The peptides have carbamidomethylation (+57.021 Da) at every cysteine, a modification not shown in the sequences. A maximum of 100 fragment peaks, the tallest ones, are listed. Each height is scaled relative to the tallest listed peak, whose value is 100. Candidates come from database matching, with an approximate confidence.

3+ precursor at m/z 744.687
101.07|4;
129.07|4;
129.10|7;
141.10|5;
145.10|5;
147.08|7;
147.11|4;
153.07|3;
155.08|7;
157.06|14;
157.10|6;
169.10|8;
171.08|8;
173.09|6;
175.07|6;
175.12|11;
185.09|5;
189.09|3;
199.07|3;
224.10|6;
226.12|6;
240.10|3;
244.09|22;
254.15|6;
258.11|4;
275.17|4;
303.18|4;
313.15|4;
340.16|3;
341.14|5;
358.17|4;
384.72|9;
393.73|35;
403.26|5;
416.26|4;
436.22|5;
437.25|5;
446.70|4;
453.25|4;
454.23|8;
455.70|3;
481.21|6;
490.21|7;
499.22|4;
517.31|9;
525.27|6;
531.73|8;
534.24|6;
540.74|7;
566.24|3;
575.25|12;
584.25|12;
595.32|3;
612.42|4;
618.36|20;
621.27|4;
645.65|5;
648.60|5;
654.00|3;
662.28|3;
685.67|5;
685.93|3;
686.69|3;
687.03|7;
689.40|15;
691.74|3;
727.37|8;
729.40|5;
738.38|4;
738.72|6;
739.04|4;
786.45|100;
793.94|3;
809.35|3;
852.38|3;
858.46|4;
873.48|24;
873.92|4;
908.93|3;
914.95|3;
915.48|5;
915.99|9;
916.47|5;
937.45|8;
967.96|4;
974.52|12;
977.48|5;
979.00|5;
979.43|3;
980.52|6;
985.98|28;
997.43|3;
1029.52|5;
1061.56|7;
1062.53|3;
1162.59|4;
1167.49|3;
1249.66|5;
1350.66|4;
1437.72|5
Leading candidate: SSSPGAGGGHSTSTSTSPATTLQR
Conf.: secure, 99%
Molecular formula: C88H146N30O38
Calculated mass: 2231.0414 Da
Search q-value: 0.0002
Source protein: IQ motif and SEC7 domain-containing protein 2 (Iqsec2, Q5DU25)
Taxon: Mus musculus
Peak labels: 101.07 = immonium Q, 129.07 = int. GA, 141.10 = int. PA-28, 145.10 = int. AT-28, 147.08 = a2, 155.08 = int. PG, 157.06 = b2-18, 157.10 = int. SP-28, 169.10 = int. PA, 171.08 = int. ST-18, 173.09 = int. AT, 175.07 = b2, 175.12 = y1, 185.09 = int. SP, 189.09 = int. ST, 226.12 = int. PGA, 244.09 = b3-18, 303.18 = y2, 313.15 = int. SPGA, 340.16 = int. PGAGG, 341.14 = b4-18, 384.72 = y7-18^2+, 393.73 = y7^2+, 416.26 = y3, 437.25 = y8^2+, 517.31 = y4, 618.36 = y5, 689.40 = y6, 786.45 = y7, 873.48 = y8, 908.93 = y19^2+, 937.45 = y20^2+, 974.52 = y9, 977.48 = y21-17^2+, 985.98 = y21^2+, 1061.56 = y10, 1162.59 = y11, 1249.66 = y12, 1350.66 = y13, 1437.72 = y14

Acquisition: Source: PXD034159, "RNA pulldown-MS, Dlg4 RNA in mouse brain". The sample derives from Mus musculus. Sample conditions: material: brain lysate; extract: RNA pulldown eluate (biotin elution). Protease used: trypsin. Instrument: Q Exactive HF.